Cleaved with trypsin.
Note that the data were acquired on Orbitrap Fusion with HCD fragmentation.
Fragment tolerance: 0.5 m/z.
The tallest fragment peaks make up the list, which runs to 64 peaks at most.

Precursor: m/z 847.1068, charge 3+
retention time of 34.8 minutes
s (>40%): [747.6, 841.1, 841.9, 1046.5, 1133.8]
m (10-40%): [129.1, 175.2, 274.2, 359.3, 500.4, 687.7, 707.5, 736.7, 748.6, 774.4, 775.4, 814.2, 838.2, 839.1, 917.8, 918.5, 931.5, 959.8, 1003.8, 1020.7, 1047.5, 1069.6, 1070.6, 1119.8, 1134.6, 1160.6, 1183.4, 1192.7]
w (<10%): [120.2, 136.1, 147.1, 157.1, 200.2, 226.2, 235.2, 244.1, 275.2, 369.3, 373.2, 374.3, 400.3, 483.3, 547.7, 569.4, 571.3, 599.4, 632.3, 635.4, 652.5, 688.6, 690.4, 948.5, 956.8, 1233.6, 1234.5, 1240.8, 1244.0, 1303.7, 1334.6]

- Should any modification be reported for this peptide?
  Modifications to report: none.

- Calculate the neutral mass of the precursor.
  Result 2538.299 Da; calc: (m/z − 1.00728) × 3.

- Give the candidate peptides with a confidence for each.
  RGSLMVASEDNPRLAQVSQPEVR - 0.99

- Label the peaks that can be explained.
  747.6 y13++ | 1133.8 b21++ | 841.1 p-H2O+++ | 1046.5 b10 | 274.2 y2 | 1020.7 b19++ | 1047.5 b10 M+1 | 129.1 a1 | 175.2 y1 | 1183.4 b22++ or y22-H2O++ | 707.5 b13++ | 931.5 b9 | 500.4 y4 | 1160.6 b11 | 956.8 b18++ | 690.4 y12++ | 948.5 y17++ | 157.1 y1-H2O | 483.3 y4-NH3

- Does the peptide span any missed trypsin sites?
  The count is 2, after R1 and R13.

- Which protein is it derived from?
  RIKEN cDNA 2900026A02 gene (2900026A02Rik, A0A1B0GR85), residues 883 to 905.